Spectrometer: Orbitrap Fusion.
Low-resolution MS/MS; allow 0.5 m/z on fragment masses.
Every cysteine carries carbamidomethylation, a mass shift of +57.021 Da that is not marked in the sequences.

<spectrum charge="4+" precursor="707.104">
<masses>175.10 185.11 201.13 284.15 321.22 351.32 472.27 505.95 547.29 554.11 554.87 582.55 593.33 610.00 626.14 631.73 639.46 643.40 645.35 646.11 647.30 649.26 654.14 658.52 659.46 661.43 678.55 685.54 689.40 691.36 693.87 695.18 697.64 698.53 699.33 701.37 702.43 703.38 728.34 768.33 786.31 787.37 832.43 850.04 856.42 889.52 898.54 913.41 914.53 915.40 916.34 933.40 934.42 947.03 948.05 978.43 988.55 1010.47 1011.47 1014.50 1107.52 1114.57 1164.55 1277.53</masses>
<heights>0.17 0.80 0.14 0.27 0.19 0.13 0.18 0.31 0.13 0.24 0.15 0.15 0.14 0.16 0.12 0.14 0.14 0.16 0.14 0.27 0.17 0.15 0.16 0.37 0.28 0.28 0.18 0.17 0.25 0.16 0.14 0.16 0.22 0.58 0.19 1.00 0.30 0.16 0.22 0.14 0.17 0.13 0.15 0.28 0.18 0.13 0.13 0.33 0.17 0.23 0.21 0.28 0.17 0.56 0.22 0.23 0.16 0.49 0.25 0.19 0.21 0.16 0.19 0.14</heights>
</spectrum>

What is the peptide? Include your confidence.
K(+8.01)HVTTAEGTPGTTDQEGPPPDGPPEK(+8.01)R(+10.01)
Confidence: firm, 99%

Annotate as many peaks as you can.
185.11 [y1], 321.22 [y2], 351.32 [y6^2+], 505.95 [y9^2+], 547.29 [y4], 645.35 [b13^2+], 693.87 [b14-H2O^2+], 701.37 [y6], 702.43 [y6 isotope], 832.43 [b8], 889.52 [y17-H2O^2+], 898.54 [y17^2+], 913.41 [y8], 914.53 [y8 isotope], 915.40 [b9-H2O], 933.40 [b9], 934.42 [b9 isotope], 947.03 [y18^2+], 988.55 [y19-H2O^2+], 1010.47 [y9], 1011.47 [y9 isotope], 1107.52 [y10], 1164.55 [y11]